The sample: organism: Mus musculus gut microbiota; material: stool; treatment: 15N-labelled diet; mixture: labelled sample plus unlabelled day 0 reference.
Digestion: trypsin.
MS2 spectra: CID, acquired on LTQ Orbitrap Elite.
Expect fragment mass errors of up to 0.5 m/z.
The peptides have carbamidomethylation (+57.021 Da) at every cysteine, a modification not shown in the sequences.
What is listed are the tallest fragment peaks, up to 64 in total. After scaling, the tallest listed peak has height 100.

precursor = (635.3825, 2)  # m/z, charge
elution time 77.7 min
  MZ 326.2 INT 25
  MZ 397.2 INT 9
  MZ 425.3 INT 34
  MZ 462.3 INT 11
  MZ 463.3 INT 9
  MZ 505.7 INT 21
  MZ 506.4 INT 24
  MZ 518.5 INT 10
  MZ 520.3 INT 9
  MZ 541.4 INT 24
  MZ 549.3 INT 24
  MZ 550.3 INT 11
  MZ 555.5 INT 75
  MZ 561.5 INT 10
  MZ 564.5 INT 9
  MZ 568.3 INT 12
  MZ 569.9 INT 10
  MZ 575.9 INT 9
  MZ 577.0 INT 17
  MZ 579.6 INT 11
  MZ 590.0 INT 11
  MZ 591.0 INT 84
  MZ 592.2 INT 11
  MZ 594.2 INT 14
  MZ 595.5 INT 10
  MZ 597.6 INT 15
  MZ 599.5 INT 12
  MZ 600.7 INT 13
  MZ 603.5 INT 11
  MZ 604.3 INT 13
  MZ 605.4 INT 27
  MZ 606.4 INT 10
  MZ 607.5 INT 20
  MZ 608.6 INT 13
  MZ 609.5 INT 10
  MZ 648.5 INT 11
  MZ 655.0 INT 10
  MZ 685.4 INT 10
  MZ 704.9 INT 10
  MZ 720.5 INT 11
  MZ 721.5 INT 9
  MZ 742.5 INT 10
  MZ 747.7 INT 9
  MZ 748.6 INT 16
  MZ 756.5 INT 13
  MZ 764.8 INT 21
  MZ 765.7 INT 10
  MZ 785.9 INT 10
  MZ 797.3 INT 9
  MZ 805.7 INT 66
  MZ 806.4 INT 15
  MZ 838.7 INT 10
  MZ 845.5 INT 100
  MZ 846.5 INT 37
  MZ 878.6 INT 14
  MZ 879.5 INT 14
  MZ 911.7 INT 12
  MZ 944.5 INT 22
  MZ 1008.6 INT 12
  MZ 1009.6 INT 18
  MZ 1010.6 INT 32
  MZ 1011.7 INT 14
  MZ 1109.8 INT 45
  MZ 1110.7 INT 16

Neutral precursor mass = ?
Evaluating 2 × (m/z − 1.00728) gives 1268.750 Da.

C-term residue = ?
Alanine, A.

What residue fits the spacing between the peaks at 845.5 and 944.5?
For a gap of 99.0, the match is valine (V), with residue mass 99.1.

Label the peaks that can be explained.
- y8, 845.5
- b10, 1109.8
- y8 iso1, 846.5
- b4, 425.3
- b9, 1010.6
- b3, 326.2
- y5, 506.4
- y9, 944.5
- b10 iso1, 1110.7
- b9 iso1, 1011.7
- b8, 911.7

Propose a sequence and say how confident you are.
VLIVPQNFVVAA (prob. 99%)

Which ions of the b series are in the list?
b3, b4, b8, b9 and b10.

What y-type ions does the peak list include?
y5, y8 and y9.

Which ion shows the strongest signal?
The peak at m/z 845.5 is assigned to y8, which represents the last 8 residues (PQNFVVAA), charge 1+.

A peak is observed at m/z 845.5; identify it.
That's y8 at m/z 845.5, in other words the last 8 residues (PQNFVVAA), charge 1+.